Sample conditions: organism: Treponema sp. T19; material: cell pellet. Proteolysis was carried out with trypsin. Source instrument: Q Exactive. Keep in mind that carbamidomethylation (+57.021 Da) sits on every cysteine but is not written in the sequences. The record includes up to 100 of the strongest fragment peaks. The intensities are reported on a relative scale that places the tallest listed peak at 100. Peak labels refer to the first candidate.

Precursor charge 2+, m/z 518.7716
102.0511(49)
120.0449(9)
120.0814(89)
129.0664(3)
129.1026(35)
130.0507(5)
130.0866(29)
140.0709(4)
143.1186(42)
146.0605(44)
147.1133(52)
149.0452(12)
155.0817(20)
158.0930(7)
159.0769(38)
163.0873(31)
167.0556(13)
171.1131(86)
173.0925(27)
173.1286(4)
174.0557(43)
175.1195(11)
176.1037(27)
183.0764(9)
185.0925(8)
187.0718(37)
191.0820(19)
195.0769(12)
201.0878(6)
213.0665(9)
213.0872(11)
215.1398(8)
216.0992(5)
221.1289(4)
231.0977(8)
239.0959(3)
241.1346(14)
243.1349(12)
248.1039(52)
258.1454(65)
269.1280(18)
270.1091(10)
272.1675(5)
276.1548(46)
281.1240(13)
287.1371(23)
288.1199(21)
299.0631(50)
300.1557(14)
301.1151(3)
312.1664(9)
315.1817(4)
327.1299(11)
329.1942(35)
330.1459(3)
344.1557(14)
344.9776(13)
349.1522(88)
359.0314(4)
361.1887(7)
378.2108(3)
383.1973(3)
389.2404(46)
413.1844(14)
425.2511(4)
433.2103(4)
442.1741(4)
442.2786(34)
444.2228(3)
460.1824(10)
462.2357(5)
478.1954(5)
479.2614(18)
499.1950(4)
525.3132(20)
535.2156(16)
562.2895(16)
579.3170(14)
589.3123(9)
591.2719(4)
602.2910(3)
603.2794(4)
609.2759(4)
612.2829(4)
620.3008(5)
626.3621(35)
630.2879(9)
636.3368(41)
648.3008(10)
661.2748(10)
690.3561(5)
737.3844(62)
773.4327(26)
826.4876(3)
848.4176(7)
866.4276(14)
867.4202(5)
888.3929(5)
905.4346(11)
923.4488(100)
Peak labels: {"147.1133": "y1 +K", "276.1548": "y2 +E", "389.2404": "y3 +I", "579.3170": "y4 +W[+3.9949]", "636.3368": "y5 +G", "737.3844": "y6 +T", "866.4276": "y7 +E", "923.4488": "y8 +G", "171.1131": "b2 +IG", "300.1557": "b3 +E", "648.3008": "b6 +TGW[+3.9949]", "129.1026": "y1-18", "130.0866": "y1-17", "258.1454": "y2-18", "562.2895": "y4-17", "848.4176": "y7-18", "905.4346": "y8-18", "383.1973": "b4-18", "630.2879": "b6-18", "143.1186": "a2", "620.3008": "a6", "270.1091": "internal GET-18", "288.1199": "internal GET", "349.1522": "internal TGW[+3.9949]", "361.1887": "internal GW[+3.9949]I", "433.2103": "internal W[+3.9949]IE", "462.2357": "internal TGW[+3.9949]I", "478.1954": "internal ETGW[+3.9949]"}
First choice: IGETGW[+3.9949]IEK
Confidence: low, 45%
Alternative assignments: LGETGW[+3.9949]IEK - low, 45%
The I/L forms fit the peaks equally well.
Neutral mass: 1035.529 Da